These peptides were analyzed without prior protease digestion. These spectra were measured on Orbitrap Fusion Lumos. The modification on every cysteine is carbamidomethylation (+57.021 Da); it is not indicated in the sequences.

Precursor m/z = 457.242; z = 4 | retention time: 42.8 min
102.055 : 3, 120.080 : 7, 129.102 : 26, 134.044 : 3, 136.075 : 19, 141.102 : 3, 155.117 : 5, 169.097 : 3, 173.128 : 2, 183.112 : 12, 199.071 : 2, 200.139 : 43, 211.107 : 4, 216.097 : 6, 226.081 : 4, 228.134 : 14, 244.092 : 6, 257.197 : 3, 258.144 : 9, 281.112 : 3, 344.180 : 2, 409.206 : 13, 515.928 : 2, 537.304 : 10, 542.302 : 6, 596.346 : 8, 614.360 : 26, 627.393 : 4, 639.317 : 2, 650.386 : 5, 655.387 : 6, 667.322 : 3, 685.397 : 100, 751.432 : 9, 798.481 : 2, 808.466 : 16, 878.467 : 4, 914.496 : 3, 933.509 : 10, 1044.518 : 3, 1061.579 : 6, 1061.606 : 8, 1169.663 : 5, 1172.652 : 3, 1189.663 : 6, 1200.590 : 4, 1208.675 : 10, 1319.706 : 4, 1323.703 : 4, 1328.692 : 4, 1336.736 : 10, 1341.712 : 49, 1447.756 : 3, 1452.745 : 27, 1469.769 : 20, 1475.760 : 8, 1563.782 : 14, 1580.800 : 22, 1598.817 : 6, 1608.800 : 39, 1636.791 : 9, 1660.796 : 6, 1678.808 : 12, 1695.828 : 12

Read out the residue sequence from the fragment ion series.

The neutral mass of the precursor (m/z 457.242, 4+) is 1824.939 Da.

Start at 19.018 (water plus a proton) and follow the y series from the C-terminus:
y1 134.044: +115.026 = D
y2 281.112: +147.068 = F
y3 409.206: +128.094 = K
y4 537.304: +128.098 = K
y5 650.386: +113.082 = L/I
y6 751.432: +101.046 = T
y7 914.496: +163.064 = Y
y9 1169.663: +255.167 = a gap (could be R + V, in either order)
y11 1341.712: +172.049 = a gap (could be D + G, in either order)
y12 1469.769: +128.057 = Q
y13 1598.817: +129.048 = E
Last y ion to MH+: 227.13 = a gap (could be A + R, or L/I + N, or Q + V, in either order)

Reading, N- to C-terminus: [227.13 Da]EQ[172.049 Da][255.167 Da]YTLKKFD (unresolved stretches are given as masses). Read L as L or I.

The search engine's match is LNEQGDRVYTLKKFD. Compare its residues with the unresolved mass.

227.13 = LN (calculated 227.127)
172.049 = GD (calculated 172.048)
255.167 = RV (calculated 255.170)
Total: 1824.937 Da calculated, 1824.939 Da from the precursor.

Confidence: 99%
Fragment ions:
102.055	Imm-E
120.080	Imm-F
134.044	y1+
136.075	Imm-Y
200.139	a2+
211.107	b2-NH3+
228.134	b2+
281.112	y2+
409.206	y3+
537.304	y4+
650.386	y5+
751.432	y6+
914.496	y7+
1169.663	y9+
1323.703	y11-H2O+
1341.712	y11+
1452.745	y12-NH3+
1469.769	y12+
1580.800	y13-H2O+
1598.817	y13+
1695.828	y14-NH3+
Probably mixed in: NLASRIPAA, charge 2, m/z 456.77; its peaks: y3+ 258.144, b5+ 542.302, y6+ 614.360, b6+ 655.387, y7+ 685.397, y8+ 798.481